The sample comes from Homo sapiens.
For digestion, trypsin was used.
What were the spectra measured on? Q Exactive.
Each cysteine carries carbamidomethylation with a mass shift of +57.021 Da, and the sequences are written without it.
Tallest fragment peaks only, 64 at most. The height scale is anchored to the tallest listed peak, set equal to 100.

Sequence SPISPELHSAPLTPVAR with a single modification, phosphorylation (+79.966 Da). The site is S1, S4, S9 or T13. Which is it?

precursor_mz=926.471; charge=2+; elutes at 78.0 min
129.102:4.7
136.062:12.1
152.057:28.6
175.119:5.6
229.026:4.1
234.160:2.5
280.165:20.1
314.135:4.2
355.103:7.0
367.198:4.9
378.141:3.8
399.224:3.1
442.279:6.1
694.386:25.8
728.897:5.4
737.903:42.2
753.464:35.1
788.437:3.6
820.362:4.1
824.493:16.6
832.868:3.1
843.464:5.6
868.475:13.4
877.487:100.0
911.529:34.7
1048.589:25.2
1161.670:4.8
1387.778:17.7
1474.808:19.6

With the modification on S1 there is a fit to b3 at 378.141, y14++ at 737.903 and y14 at 1474.808; with it on S4 there is not. Take y13++ at 694.386, y14++ at 737.903 and y9 at 911.529: this evidence fits S1 and not S9. Localization to S1 is in line with y14++ at 737.903, y7 at 753.464 and y9 at 911.529; localization to T13 is not. The modified site is S1, giving S[+79.9663]PISPELHSAPLTPVAR.

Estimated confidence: near certain, 99%
Identified fragments:
175.12  y1
442.28  y4
753.46  y7
824.49  y8
911.53  y9
1048.59  y10
1161.67  y11
1387.78  y13
694.39  y13++
1474.81  y14
737.90  y14++
378.14  b3
728.90  y14-H2O++
280.17  b3-H3PO4
367.20  b4-H3PO4
877.49  precursor-H3PO4++
314.14  int(SPE)